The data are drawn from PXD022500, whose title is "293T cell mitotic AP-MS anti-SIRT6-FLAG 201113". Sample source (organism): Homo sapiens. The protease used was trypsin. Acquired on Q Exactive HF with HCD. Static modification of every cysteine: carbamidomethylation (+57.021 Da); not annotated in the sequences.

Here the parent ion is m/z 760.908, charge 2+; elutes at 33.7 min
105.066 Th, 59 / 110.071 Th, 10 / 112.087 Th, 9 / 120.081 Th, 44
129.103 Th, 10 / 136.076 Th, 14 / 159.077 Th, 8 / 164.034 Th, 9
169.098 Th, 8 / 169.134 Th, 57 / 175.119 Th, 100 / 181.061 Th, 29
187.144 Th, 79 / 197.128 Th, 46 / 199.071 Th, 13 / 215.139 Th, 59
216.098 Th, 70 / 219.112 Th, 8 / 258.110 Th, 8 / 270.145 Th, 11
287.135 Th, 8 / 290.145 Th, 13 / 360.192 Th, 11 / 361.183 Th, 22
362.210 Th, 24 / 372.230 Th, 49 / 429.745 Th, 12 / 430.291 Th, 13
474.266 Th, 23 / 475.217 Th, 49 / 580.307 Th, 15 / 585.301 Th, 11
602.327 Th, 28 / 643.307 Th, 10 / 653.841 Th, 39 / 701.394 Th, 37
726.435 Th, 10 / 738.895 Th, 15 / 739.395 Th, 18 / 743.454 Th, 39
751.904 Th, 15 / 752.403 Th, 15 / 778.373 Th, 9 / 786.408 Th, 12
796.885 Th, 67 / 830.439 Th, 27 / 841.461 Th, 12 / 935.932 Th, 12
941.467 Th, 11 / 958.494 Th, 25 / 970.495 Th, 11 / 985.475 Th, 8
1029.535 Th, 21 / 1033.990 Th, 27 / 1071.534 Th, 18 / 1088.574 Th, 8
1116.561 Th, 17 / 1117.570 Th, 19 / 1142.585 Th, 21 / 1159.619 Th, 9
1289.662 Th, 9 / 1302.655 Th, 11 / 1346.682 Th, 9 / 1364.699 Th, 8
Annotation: 175.119 y1; 430.291 y3; 743.454 y6; 372.230 y6²⁺; 429.745 y7²⁺; 1088.574 y9; 1159.619 y10; 580.307 y10²⁺; 653.841 y11²⁺; 215.139 b2; 362.210 b3; 778.373 b7; 1346.682 b12; 726.435 y6-NH3; 841.461 y7-NH3; 970.495 y8-NH3; 1071.534 y9-NH3; 1142.585 y10-NH3; 1289.662 y11-NH3; 197.128 b2-H2O; 187.144 a2; 751.904 p-H2O²⁺; 752.403 p-NH3²⁺; 219.112 internal FA; 112.087 immonium R-NH3; 120.081 immonium F
Sequences that fit:
1) TLFATEDALEVRR, 0.99
Modifications: none
Molecular formula: C66H109N19O22
Calculated monoisotopic mass: 1519.7995 Da
Explained intensity: 46%
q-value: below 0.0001
Source protein: Unconventional myosin-Ic (MYO1C, O00159)
Residues: 722-734
Organism: Homo sapiens
Neutral mass: 1519.801 Da
Residues the ladder does not order: T1-L2, T5-E6, A8-E10, V11-R12